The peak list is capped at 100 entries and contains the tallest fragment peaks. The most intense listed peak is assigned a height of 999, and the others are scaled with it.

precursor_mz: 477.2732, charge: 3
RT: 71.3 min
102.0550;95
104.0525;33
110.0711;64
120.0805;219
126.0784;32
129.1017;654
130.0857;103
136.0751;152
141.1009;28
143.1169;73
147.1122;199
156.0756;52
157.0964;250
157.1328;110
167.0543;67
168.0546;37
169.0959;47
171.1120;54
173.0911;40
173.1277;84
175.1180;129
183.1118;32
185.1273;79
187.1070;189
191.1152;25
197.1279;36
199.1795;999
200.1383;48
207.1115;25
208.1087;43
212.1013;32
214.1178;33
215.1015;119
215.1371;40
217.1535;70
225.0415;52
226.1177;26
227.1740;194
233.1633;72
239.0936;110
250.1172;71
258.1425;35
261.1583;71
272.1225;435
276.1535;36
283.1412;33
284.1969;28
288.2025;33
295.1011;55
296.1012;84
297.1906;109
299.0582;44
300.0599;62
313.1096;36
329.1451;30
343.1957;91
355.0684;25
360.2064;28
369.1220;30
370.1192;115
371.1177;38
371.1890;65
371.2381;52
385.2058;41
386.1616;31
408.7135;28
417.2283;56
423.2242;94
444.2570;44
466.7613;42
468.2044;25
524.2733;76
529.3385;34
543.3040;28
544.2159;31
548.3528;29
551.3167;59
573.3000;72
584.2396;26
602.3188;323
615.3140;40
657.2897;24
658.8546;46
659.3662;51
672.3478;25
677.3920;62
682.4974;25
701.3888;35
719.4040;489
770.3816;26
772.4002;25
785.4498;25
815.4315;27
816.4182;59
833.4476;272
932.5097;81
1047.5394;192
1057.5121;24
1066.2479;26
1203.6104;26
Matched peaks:
y1: 147.1122
y2: 276.1535
y3: 423.2242
y4: 551.3167
y6: 719.4040
y6²⁺: 360.2064
y7: 833.4476
y7²⁺: 417.2283
y8: 932.5097
y8²⁺: 466.7613
y9: 1047.5394
y9²⁺: 524.2733
y11²⁺: 602.3188
y12²⁺: 658.8546
b2: 227.1740
b3: 284.1969
y1-H2O: 129.1017
y1-NH3: 130.0857
y2-H2O: 258.1425
y6-H2O: 701.3888
y7-H2O: 815.4315
y7-NH3: 816.4182
y7-NH3²⁺: 408.7135
a2: 199.1795
PA-CO internal: 141.1009
IG-CO internal: 143.1169
GV internal: 157.0964
PA internal: 169.0959
IG internal: 171.1120
VD-CO internal: 187.1070
AK internal: 200.1383
NP internal: 212.1013
VN internal: 214.1178
VD internal: 215.1015
GVD internal: 272.1225
NPA internal: 283.1412
PAK internal: 297.1906
DVN internal: 329.1451
GVDV internal: 371.1890
IGVD internal: 385.2058
PAKF internal: 444.2570
PAKFE internal: 573.3000
imm E: 102.0550
imm F: 120.0805
Matches:
1. IIGVDVNPAKFEK 0.99
Mods: none
Calculated monoisotopic mass: 1428.7977 Da
Cleavages seen: 11 of 12
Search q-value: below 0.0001
Protein: Alcohol dehydrogenase 1 (AXG93_960s1330, A0A176VIF3)
Location: 207-219
Protein's organism: Marchantia polymorpha
Residues the ladder does not order: P8-A9

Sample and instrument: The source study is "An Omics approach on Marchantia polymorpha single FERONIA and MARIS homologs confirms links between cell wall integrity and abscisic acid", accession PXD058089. Sample source (organism): Marchantia polymorpha. Recorded for this sample: run type: fraction series; material: thallus with rhizoids; pooled conditions: Tak-1, Tak-2, Mpfer-1, Mpmri-1; extract: strong cation exchange fractionation; fraction: SCX fraction 8. Proteins were subjected to digestion with trypsin. Spectra were recorded on Q Exactive Plus using HCD fragmentation.